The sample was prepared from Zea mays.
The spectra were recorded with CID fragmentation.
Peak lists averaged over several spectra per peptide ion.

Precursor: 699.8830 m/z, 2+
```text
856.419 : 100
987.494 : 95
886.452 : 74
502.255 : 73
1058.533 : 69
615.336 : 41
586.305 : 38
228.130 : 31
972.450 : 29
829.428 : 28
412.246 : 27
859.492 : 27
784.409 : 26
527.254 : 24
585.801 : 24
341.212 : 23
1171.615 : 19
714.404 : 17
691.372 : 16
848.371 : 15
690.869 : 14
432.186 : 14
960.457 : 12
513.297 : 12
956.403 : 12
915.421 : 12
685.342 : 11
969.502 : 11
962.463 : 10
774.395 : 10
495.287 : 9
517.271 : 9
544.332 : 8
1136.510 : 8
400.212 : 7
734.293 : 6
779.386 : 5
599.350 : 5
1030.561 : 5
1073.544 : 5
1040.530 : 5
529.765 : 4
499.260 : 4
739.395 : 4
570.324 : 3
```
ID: INIATGDVIPETR (0.99)
Monoisotopic mass: 1397.7514 Da
Bond coverage: 8 of 12
Ion assignments:
987.49 y9
886.45 y8
502.26 y4
1058.53 y10
615.34 y5
586.31 y11(2+)
228.13 b2
829.43 y7
412.25 b4
784.41 b8
341.21 b3
1171.62 y11
714.40 y6
691.37 prec-H2O(2+) iso1
690.87 prec-H2O(2+)
513.30 b5
685.34 b7
969.50 y9-H2O
495.29 b5-H2O
400.21 internal NIAT
1040.53 y10-H2O
529.77 y10(2+)
570.32 b6